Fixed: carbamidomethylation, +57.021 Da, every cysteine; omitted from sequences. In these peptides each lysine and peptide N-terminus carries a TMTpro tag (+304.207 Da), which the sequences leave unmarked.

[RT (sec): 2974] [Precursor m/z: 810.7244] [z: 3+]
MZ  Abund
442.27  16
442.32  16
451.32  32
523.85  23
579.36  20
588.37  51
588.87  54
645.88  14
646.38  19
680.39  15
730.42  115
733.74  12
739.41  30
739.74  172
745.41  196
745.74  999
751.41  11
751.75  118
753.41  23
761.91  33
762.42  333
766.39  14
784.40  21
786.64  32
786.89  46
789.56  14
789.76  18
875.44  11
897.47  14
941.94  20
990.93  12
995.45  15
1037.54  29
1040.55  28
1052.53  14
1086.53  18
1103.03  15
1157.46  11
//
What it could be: {"HS[+79.9663]YNSS[+79.9663]DEYKK": 0.55, "HSYNS[+79.9663]S[+79.9663]DEYKK": 0.30}
Too few site-determining ions to place the modification firmly.
Source protein: Cyclin-dependent kinase 2 homolog (PF3D7_0417800, Q8I1Q9)
Protein's organism: Plasmodium falciparum
Neutral mass: 2429.151 Da
Assignments, taking the likeliest candidate: {"442.27": "b1", "442.32": "y2 2+", "451.32": "y1", "523.85": "y3 2+", "579.36": "y4-H2O 2+", "588.37": "y4 2+", "588.87": "y4 2+ isotope", "645.88": "y5 2+", "646.38": "y5 2+ isotope", "680.39": "y6-H3PO4 2+", "875.44": "b5-H3PO4", "1157.46": "b7-H3PO4"}

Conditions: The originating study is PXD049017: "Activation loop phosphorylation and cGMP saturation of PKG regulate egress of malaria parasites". Sample organism: Plasmodium falciparum 3D7. Experimental condition: strain: 3D7; material: schizonts; treatment: compound 2 for 2 h then washout for 15 min; extract: phosphopeptides (SMOAC TiO2 and Fe-NTA), high pH reversed-phase fraction; tmt mix: PKG-GFP control, pkg T695A and pkg T695E lines (rapamycin treated), 3 biological x 2 technical replicates; fraction: 4. Enzyme used for proteolysis: trypsin. Recorded with CID fragmentation (instrument: Orbitrap Eclipse).